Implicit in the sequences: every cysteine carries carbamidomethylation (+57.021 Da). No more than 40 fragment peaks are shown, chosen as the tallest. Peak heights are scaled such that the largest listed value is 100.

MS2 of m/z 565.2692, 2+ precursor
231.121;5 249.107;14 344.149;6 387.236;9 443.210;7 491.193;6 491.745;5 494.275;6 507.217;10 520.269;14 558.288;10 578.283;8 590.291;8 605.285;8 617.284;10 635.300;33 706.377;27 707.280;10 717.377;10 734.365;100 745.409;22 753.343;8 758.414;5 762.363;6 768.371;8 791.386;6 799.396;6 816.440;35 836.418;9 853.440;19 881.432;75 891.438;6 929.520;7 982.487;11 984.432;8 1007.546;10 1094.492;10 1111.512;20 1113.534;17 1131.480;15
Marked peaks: 249.11: y2 | 387.24: b3-H2O | 443.21: internal-IDDV | 491.75: b8++ | 520.27: b4 | 617.28: b5-H2O | 635.30: b5 | 706.38: a6 | 707.28: y6-H2O | 734.37: b6 | 853.44: a7 | 881.43: b7 | 982.49: b8
Match: KYIDDVFTE
Estimated confidence: firm, 99%
Modified residues: none | Theoretical neutral mass: 1128.5339 Da | Backbone bonds with an ion: 5 of 8 | Neutral mass: 1128.524 Da | Stretches of unproven order: K1-D4

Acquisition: Protein cleavage by trypsin. MS/MS acquired on timsTOF Pro.